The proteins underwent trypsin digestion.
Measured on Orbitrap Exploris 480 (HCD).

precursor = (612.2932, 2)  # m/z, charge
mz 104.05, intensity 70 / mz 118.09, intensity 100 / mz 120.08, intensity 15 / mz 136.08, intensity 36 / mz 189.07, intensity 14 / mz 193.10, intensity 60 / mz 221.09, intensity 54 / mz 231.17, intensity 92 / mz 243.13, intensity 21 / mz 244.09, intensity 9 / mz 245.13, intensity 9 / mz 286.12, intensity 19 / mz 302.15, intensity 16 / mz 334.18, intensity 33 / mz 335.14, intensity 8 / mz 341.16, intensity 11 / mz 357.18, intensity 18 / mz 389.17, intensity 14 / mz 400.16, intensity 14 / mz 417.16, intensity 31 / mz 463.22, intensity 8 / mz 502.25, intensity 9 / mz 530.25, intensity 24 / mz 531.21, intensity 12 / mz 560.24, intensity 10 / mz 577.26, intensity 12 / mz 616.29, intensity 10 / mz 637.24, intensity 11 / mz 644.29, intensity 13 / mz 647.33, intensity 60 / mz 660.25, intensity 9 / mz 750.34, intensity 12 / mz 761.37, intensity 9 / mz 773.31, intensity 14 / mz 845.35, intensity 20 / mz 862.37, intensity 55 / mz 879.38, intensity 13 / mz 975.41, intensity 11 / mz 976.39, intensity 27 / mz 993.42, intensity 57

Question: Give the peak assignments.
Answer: 104.05 (imm(M)), 118.09 (y1), 136.08 (imm(Y)), 189.07 (int MG), 193.10 (a2), 221.09 (b2), 231.17 (y2), 243.13 (int IE), 244.09 (int EN), 245.13 (int ML), 286.12 (int PMG), 302.15 (int GML), 334.18 (b3), 357.18 (int IEN), 400.16 (int NPMG), 417.16 (int PMGM), 463.22 (b4), 530.25 (int PMGML), 560.24 (b5-NH3), 577.26 (b5), 647.33 (y6), 761.37 (y7), 845.35 (b8-NH3), 862.37 (b8), 975.41 (b9-H2O), 976.39 (b9-NH3), 993.42 (b9)

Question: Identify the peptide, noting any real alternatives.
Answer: GYIENPMGMLV
Certainty: 99%

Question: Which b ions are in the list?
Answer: b2, b3, b4, b5, b8 and b9.

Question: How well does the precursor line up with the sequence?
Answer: Calculated m/z: 612.2936; error: -0.6 ppm.

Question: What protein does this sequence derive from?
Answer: Acetyltransferase component of pyruvate dehydrogenase complex (pdhC, Q1MH32, Rhizobium johnstonii), residues 441 to 451 (shared; other genes: 17).